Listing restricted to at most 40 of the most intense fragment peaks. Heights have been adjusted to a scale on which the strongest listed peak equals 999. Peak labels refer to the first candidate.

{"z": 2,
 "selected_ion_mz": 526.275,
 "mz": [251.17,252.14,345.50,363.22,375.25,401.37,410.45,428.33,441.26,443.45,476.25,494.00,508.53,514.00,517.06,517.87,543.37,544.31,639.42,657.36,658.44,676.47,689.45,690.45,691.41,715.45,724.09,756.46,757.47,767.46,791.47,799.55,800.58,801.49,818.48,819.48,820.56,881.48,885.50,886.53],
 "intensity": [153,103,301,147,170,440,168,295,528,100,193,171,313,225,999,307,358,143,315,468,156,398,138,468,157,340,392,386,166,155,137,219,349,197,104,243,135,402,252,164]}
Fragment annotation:
y3 +ESK 363.22
y4 +L 476.25
y5 +Y 639.42
y6 +Q 767.46
y7 +N 881.48
y7 2+ 441.26
b6 689.45
b7 +E 818.48
parent-H2O 2+ 517.06
Putative peptide: GLNQYLESK
Confidence in the match: almost certain, 99%
Runners-up: none found
Mods: none
Molecular formula: C46H74N12O16
Cleavages seen: 6 of 8
Source protein: 7-cyano-7-deazaguanine synthase (queC, A6QF21)
Location: 211-219

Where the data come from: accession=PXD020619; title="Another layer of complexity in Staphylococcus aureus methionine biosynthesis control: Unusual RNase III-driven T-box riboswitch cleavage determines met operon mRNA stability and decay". Taxon: Staphylococcus aureus subsp. aureus str. Newman. Sample conditions: strain: Newman; material: cells; medium: chemically defined medium without methionine; treatment: methionine addition after methionine deprivation; dose: 10 mM methionine. The digesting enzyme was trypsin. The fragment scans are low resolution (about ±0.5 m/z).